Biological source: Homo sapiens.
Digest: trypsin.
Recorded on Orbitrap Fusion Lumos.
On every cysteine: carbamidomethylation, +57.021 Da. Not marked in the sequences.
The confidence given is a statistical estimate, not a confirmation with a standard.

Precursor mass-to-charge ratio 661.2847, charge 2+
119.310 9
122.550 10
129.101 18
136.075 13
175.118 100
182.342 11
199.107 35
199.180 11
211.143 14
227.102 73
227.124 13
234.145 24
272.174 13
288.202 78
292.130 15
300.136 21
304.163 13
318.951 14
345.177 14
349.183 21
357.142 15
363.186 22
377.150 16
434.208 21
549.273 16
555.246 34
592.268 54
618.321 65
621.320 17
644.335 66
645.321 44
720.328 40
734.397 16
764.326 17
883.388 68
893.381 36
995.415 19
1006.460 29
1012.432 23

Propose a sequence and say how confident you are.
1) [Gln->pyro-Glu]-QTPEYQNESSR: 99%

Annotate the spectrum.
  136.075 immonium Y
  175.118 y1
  292.130 b3-H2O
  349.183 y3
  555.246 y9²⁺
  592.268 y5
  720.328 y6
  883.388 y7
  995.415 y8-NH3
  1012.432 y8

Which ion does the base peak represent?
m/z 175.118 is identified as y1, representing the last residue (R), charge 1+.

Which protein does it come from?
Lysosomal acid phosphatase (ACP2, P11117), residues 171 to 181.